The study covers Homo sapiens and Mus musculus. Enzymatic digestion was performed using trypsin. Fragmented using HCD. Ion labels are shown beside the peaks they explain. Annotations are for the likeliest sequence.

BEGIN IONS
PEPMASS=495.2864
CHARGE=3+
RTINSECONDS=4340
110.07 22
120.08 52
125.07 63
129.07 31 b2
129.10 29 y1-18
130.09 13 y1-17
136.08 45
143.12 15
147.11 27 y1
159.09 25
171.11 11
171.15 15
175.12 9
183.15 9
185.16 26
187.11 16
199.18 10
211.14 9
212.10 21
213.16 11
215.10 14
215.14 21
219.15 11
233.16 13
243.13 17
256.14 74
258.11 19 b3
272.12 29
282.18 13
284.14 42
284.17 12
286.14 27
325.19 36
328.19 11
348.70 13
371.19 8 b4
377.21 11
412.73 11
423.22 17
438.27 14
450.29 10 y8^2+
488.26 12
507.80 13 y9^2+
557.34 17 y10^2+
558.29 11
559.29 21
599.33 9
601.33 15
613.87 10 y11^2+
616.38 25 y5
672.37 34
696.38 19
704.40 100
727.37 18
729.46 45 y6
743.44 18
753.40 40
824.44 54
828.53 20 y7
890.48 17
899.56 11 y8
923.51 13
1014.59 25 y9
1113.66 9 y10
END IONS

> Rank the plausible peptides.
GAELVDAVLDVVRK [near certain, 99%]

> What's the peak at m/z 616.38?
mz=616.38; ion=y5; description=the last 5 residues (DVVRK), charge 1+

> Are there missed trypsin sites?
1, C-terminal to R13.

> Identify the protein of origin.
Tubulin beta-4A chain (TUBB4A, P04350, Homo sapiens), residues 109 to 122 (not unique: other genes encoding it, 1).

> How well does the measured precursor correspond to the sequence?
The deviation from the calculated m/z of 495.2875 is -2.2 ppm.